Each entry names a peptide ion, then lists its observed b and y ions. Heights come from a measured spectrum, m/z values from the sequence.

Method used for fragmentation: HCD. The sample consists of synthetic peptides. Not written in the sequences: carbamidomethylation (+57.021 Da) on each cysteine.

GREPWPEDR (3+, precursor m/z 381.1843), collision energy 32
626.305=9.0 (b5)
516.241=100.0 (y4)
440.225=45.9 (b4)
419.188=30.0 (y3)
362.182=1.0 (b6²⁺)
343.172=55.1 (b3)
313.656=3.1 (b5²⁺)
290.146=36.1 (y2)
258.624=25.7 (y4²⁺)
220.616=1.7 (b4²⁺)
214.130=23.2 (b2)
175.119=52.6 (y1)
172.090=2.5 (b3²⁺)

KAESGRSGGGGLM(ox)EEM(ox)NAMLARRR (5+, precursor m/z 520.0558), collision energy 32
944.454=4.5 (b11)
731.833=4.2 (b15²⁺)
716.369=4.8 (b7)
696.845=23.6 (y11²⁺)
667.312=14.2 (b14²⁺)
632.324=15.3 (y10²⁺)
602.791=20.4 (b13²⁺)
567.803=36.5 (y9²⁺)
529.273=100.0 (b12²⁺)
513.911=7.8 (y12³⁺)
494.285=26.7 (y8²⁺)
473.235=23.4 (b5)
472.731=55.5 (b11²⁺)
444.220=5.4 (b10²⁺)
437.264=10.5 (y7²⁺)
416.214=5.6 (b4)
415.709=1.7 (b9²⁺)
402.196=3.2 (b13³⁺)
401.745=4.5 (y6²⁺)
387.199=15.9 (b8²⁺)
200.139=3.7 (b2)
175.119=36.4 (y1)

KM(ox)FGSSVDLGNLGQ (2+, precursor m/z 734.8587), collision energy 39
1152.535=10.2 (b11)
1038.492=7.3 (b10)
981.471=4.1 (b9)
868.387=39.4 (b8)
753.360=9.9 (b7)
716.357=1.4 (y7)
654.292=12.2 (b6)
633.313=2.3 (b12²⁺)
601.330=2.0 (y6)
567.260=6.9 (b5)
519.750=2.1 (b10²⁺)
491.239=2.0 (b9²⁺)
488.246=1.6 (y5)
480.228=3.9 (b4)
434.697=6.2 (b8²⁺)
423.206=6.7 (b3)
377.184=1.1 (b7²⁺)
317.182=14.3 (y3)
276.138=13.0 (b2)
204.098=90.3 (y2)
147.076=100.0 (y1)

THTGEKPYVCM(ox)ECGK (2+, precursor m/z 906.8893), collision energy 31
1574.665=13.4 (y13)
1473.617=5.1 (y12)
1287.553=8.0 (y10)
1159.458=62.1 (y9)
1013.505=17.3 (b9)
899.342=6.2 (y7)
856.365=15.6 (y14²⁺)
800.274=18.8 (y6)
787.836=32.3 (y13²⁺)
654.321=27.5 (b6)
526.226=32.8 (b5)
493.208=14.1 (y4)
397.183=5.7 (b4)
364.165=24.8 (y3)
340.162=41.1 (b3)
239.114=100.0 (b2)
204.134=13.0 (y2)

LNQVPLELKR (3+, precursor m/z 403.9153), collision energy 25
854.546=5.5 (y7)
794.441=0.3 (b7)
755.477=62.1 (y6)
665.398=0.4 (b6)
658.425=5.9 (y5)
552.314=1.2 (b5)
548.827=24.5 (y9²⁺)
545.341=11.7 (y4)
518.313=1.1 (b9²⁺)
491.806=10.3 (y8²⁺)
455.261=2.7 (b4)
427.777=25.1 (y7²⁺)
416.298=6.2 (y3)
378.242=100.0 (y6²⁺)
356.193=5.7 (b3)
329.716=1.9 (y5²⁺)
303.214=2.6 (y2)
273.174=0.5 (y4²⁺)
228.134=25.0 (b2)
208.653=4.1 (y3²⁺)
175.119=4.8 (y1)

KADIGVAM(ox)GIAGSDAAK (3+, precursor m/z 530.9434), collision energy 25
1007.483=0.7 (y11)
972.518=4.5 (b10)
936.445=1.7 (y10)
859.434=34.7 (b9)
802.413=9.7 (b8)
789.410=20.0 (y9)
732.389=4.2 (y8)
731.864=0.3 (y16²⁺)
655.377=20.4 (b7)
651.822=0.3 (b14²⁺)
638.832=0.5 (y14²⁺)
619.305=100.0 (y7)
584.340=16.7 (b6)
582.290=0.6 (y13²⁺)
550.792=0.4 (b12²⁺)
548.267=40.0 (y6)
522.281=4.6 (b11²⁺)
504.245=4.9 (y11²⁺)
491.246=3.1 (y5)
486.763=7.6 (b10²⁺)
485.272=2.4 (b5)
468.726=7.7 (y10²⁺)
430.221=16.4 (b9²⁺)
428.250=4.0 (b4)
404.214=1.0 (y4)
401.710=11.1 (b8²⁺)
395.209=0.8 (y9²⁺)
366.698=3.0 (y8²⁺)
328.192=5.0 (b7²⁺)
315.166=1.6 (b3)
310.156=3.5 (y7²⁺)
292.674=0.9 (b6²⁺)
289.187=2.2 (y3)
218.150=1.2 (y2)
200.139=1.0 (b2)
147.113=2.1 (y1)

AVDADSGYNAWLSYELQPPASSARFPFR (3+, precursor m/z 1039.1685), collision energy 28
1473.196=28.4 (y26²⁺)
1380.164=35.3 (y24²⁺)
1322.651=49.1 (y23²⁺)
1279.135=38.0 (y22²⁺)
1250.624=17.1 (y21²⁺)
1232.653=8.9 (y11)
1169.092=40.0 (y20²⁺)
1135.601=4.4 (y10)
1112.071=24.4 (y19²⁺)
1076.552=44.7 (y18²⁺)
983.513=36.2 (y17²⁺)
926.971=38.5 (y16²⁺)
883.455=10.6 (y15²⁺)
801.923=8.6 (y14²⁺)
737.402=12.7 (y13²⁺)
680.860=8.0 (y12²⁺)
616.830=100.0 (y11²⁺)
616.257=4.1 (b7)
568.304=11.8 (y10²⁺)
559.236=3.8 (b6)
472.204=8.8 (b5)
419.240=8.9 (y3)
357.177=4.8 (b4)
286.140=32.5 (b3)
175.119=12.0 (y1)
171.113=25.7 (b2)

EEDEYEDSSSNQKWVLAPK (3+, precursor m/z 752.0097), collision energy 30
998.468=36.8 (y17²⁺)
970.413=10.9 (b16²⁺)
940.955=10.7 (y16²⁺)
876.434=51.5 (y15²⁺)
794.902=77.8 (y14²⁺)
730.381=62.7 (y13²⁺)
713.434=11.7 (y6)
672.867=25.2 (y12²⁺)
629.351=8.7 (y11²⁺)
585.835=9.5 (y10²⁺)
527.355=11.3 (y5)
503.162=7.7 (b4)
428.287=16.2 (y4)
374.119=5.7 (b3)
315.203=24.2 (y3)
259.092=18.0 (b2)
244.166=100.0 (y2)
147.113=18.3 (y1)

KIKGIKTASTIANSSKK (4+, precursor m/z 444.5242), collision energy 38
1107.600=1.4 (y11)
1028.646=4.4 (b10)
935.516=4.0 (y9)
927.599=1.9 (b9)
848.484=4.4 (y8)
840.567=6.8 (b8)
747.436=12.9 (y7)
668.482=8.9 (b6)
634.352=100.0 (y6)
571.369=4.2 (b11²⁺)
563.315=80.5 (y5)
554.304=1.8 (y11²⁺)
540.387=28.1 (b5)
514.827=33.8 (b10²⁺)
468.261=5.0 (y9²⁺)
464.303=9.0 (b9²⁺)
449.272=74.1 (y4)
427.303=17.8 (b4)
420.787=10.2 (b8²⁺)
385.268=6.1 (b7²⁺)
374.222=4.5 (y7²⁺)
370.281=9.6 (b3)
362.240=43.1 (y3)
334.745=3.5 (b6²⁺)
317.680=9.4 (y6²⁺)
282.161=5.0 (y5²⁺)
275.208=44.8 (y2)
242.186=29.2 (b2)
225.140=5.7 (y4²⁺)
147.113=52.3 (y1)

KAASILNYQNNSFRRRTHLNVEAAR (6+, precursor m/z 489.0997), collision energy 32
795.760=5.5 (b20³⁺)
782.736=3.6 (y19³⁺)
744.721=3.8 (y18³⁺)
720.051=2.7 (b18³⁺)
690.367=12.6 (y17³⁺)
659.347=4.0 (y6)
647.681=5.1 (y16³⁺)
609.666=12.6 (y15³⁺)
609.317=5.1 (b11²⁺)
584.377=4.1 (b6)
552.296=4.2 (b10²⁺)
545.304=5.0 (y5)
471.293=43.7 (b5)
446.236=22.9 (y4)
358.208=14.5 (b4)
317.193=100.0 (y3)
271.176=6.1 (b3)
246.156=31.1 (y2)
200.139=7.3 (b2)
175.119=58.1 (y1)
159.100=2.4 (y3²⁺)

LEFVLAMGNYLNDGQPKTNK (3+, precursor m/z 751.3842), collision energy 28
1448.713=8.2 (y13)
1277.648=8.7 (y11)
1114.585=18.1 (y10)
1070.031=8.7 (y19²⁺)
1005.509=73.5 (y18²⁺)
1001.501=25.9 (y9)
996.498=9.6 (b18²⁺)
931.975=33.0 (y17²⁺)
887.458=8.3 (y8)
882.441=94.7 (y16²⁺)
825.899=100.0 (y15²⁺)
790.380=67.6 (y14²⁺)
772.431=19.4 (y7)
724.860=54.6 (y13²⁺)
696.349=13.0 (y12²⁺)
602.355=8.5 (b5)
587.351=46.0 (y5)
489.271=22.4 (b4)
390.202=62.0 (b3)
362.203=12.5 (y3)
261.156=13.7 (y2)
243.134=84.3 (b2)
147.113=8.8 (y1)

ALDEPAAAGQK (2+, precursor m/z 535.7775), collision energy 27
924.442=29.5 (b10)
886.427=81.8 (y9)
771.400=19.0 (y8)
642.357=100.0 (y7)
429.198=14.3 (b4)
321.682=15.6 (y7²⁺)
300.155=28.6 (b3)
185.128=35.0 (b2)
147.113=37.1 (y1)